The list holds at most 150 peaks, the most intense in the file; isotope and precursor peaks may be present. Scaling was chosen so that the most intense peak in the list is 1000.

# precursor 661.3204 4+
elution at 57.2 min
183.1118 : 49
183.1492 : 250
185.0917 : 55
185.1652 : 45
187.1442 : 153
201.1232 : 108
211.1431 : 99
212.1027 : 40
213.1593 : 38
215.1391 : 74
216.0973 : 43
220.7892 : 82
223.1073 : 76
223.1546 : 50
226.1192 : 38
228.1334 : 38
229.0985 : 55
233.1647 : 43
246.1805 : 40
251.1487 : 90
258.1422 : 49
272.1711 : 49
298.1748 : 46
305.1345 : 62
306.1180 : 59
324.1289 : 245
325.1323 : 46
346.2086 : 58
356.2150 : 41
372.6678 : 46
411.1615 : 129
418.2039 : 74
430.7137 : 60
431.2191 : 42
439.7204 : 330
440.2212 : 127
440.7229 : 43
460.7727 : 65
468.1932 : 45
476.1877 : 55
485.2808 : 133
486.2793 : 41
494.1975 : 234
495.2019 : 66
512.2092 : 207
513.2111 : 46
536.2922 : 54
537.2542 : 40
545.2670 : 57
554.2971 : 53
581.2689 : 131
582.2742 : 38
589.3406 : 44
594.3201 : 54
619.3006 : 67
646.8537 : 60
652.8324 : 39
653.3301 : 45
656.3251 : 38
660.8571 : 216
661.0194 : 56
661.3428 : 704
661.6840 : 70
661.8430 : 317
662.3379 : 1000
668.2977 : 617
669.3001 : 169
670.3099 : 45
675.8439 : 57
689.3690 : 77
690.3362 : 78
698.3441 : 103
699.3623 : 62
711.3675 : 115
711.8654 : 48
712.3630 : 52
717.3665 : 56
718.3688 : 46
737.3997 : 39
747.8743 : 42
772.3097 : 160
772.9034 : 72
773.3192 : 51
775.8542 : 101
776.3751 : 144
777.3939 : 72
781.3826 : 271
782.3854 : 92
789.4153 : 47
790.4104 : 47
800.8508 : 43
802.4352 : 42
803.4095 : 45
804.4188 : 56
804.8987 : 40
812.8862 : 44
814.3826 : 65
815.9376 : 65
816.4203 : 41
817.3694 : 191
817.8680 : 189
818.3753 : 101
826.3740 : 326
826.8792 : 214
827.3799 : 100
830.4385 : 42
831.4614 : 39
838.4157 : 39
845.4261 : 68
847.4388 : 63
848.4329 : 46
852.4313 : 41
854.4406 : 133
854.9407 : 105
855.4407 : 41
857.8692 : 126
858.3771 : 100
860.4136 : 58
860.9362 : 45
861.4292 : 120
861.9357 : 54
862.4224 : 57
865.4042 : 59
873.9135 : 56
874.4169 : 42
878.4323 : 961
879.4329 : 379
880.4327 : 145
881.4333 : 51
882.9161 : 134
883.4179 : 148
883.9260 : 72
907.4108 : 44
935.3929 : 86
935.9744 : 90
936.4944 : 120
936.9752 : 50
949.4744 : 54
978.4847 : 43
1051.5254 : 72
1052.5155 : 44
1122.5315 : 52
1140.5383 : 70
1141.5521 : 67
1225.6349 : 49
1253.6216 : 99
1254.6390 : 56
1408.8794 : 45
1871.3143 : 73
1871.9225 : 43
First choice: DAHSTPYYYARPQTLPLSYQDR
Probability correct: 0.99
Mods: none
Monoisotopic mass: 2641.2561 Da
Precursor mass error: -1.4 ppm
Backbone bonds with an ion: 15 of 21
Source protein: Gamma-tubulin complex component 3 (TUBGCP3, Q96CW5)
Protein's organism: Homo sapiens
Neutral mass: 2641.252 Da
Order taken from the database: D1-H3, R11-Q13, Q20-R22
Assigned peaks: {"878.4323": "y7", "668.2977": "y5", "879.4329": "y7 iso1", "439.7204": "y7 2+", "826.3740": "b14 2+", "781.3826": "y6", "183.1492": "internal LP-CO", "324.1289": "b3", "494.1975": "b5-H2O", "826.8792": "b14 2+ iso1", "512.2092": "b5", "817.3694": "b14-H2O 2+", "817.8680": "b14-H2O 2+ iso1", "669.3001": "y5 iso1", "187.1442": "internal TL-CO", "883.4179": "b15 2+ iso1", "880.4327": "y7 iso2", "882.9161": "b15 2+", "854.4406": "y14 2+", "581.2689": "y4", "411.1615": "b4", "440.2212": "y7 2+ iso1", "201.1232": "internal LS", "854.9407": "y14 2+ iso1", "775.8542": "b13 2+", "818.3753": "b14-H2O 2+ iso2", "827.3799": "b14 2+ iso2", "211.1431": "internal LP", "782.3854": "y6 iso1", "935.9744": "y15 2+", "935.3929": "b8", "418.2039": "y3", "215.1391": "internal TL", "772.9034": "y13 2+", "883.9260": "b15 2+ iso2", "495.2019": "b5-H2O iso1", "814.3826": "internal PYYYAR", "305.1345": "b6 2+", "430.7137": "y7-H2O 2+", "306.1180": "b3-H2O", "873.9135": "b15-H2O 2+", "881.4333": "y7 iso3", "183.1118": "internal LS-H2O", "325.1323": "b3 iso1", "513.2111": "b5 iso1", "298.1748": "internal PLS", "468.1932": "b8 2+", "440.7229": "y7 2+ iso2", "431.2191": "y7-H2O 2+ iso1", "874.4169": "b15-H2O 2+ iso1", "855.4407": "y14 2+ iso2", "737.3997": "y12 2+", "226.1192": "internal PQ", "582.2742": "y4 iso1"}

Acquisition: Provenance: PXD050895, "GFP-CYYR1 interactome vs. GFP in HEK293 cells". The sample is from Homo sapiens. Conditions of this sample: strain: HEK293; material: cell lysate; extract: GFP-Trap affinity pull-down. The proteins had been digested by trypsin. The mass spectrometer used was Q Exactive HF-X, with HCD as the fragmentation method.